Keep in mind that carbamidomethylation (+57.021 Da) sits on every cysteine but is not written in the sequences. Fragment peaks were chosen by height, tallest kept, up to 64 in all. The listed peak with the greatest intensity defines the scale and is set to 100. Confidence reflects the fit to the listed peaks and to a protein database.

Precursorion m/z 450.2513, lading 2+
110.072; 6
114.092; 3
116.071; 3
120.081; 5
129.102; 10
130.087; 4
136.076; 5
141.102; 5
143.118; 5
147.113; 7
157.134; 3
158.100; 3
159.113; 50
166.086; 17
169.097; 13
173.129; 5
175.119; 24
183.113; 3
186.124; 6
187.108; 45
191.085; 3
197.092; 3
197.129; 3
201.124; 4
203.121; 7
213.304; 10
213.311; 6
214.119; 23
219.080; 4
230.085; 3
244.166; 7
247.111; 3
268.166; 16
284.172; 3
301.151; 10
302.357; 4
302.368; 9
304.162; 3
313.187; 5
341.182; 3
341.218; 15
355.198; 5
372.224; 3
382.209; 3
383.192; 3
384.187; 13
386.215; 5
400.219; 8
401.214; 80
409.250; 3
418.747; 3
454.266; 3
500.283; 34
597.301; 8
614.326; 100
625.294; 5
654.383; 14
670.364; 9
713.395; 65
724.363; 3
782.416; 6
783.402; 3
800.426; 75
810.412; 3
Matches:
1. VSVNVPER [99%]
Modifications: none; Molecular formula: C38H66N12O13; Monoisotopic mass: 898.4872 Da; Share of listed intensity explained: 73%; Bonds covered: 7 of 7; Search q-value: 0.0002; Residues the ladder does not order: none
Assigned peaks:
110.072; 6 "?"
114.092; 3 "?"
116.071; 3 "?"
120.081; 5 "?"
129.102; 10 "?"
130.087; 4 "?"
136.076; 5 "?"
141.102; 5 "?"
143.118; 5 "?"
147.113; 7 "?"
157.134; 3 "?"
158.100; 3 "?"
159.113; 50 "a2"
166.086; 17 "?"
169.097; 13 "b2-H2O"
173.129; 5 "?"
175.119; 24 "y1"
183.113; 3 "?"
186.124; 6 "internal-VN-CO"
187.108; 45 "b2"
191.085; 3 "?"
197.092; 3 "?"
197.129; 3 "internal-VP"
201.124; 4 "?"
203.121; 7 "?"
213.304; 10 "?"
213.311; 6 "?"
214.119; 23 "internal-VN"
219.080; 4 "?"
230.085; 3 "?"
244.166; 7 "?"
247.111; 3 "?"
268.166; 16 "b3-H2O"
284.172; 3 "?"
301.151; 10 "internal-SVN"
302.357; 4 "?"
302.368; 9 "?"
304.162; 3 "y2"
313.187; 5 "internal-VNV"
341.182; 3 "?"
341.218; 15 "?"
355.198; 5 "?"
372.224; 3 "a4"
382.209; 3 "b4-H2O"
383.192; 3 "b4-NH3"
384.187; 13 "y3-NH3"
386.215; 5 "?"
400.219; 8 "b4"
401.214; 80 "y3"
409.250; 3 "?"
418.747; 3 "?"
454.266; 3 "?"
500.283; 34 "y4"
597.301; 8 "y5-NH3"
614.326; 100 "y5"
625.294; 5 "?"
654.383; 14 "?"
670.364; 9 "?"
713.395; 65 "y6"
724.363; 3 "?"
782.416; 6 "y7-H2O"
783.402; 3 "y7-NH3"
800.426; 75 "y7"
810.412; 3 "?"

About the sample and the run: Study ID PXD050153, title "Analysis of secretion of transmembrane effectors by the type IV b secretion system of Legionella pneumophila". The sample was prepared from Legionella pneumophila. The protease used was trypsin. The measurements used Q Exactive as the mass spectrometer and HCD for fragmentation.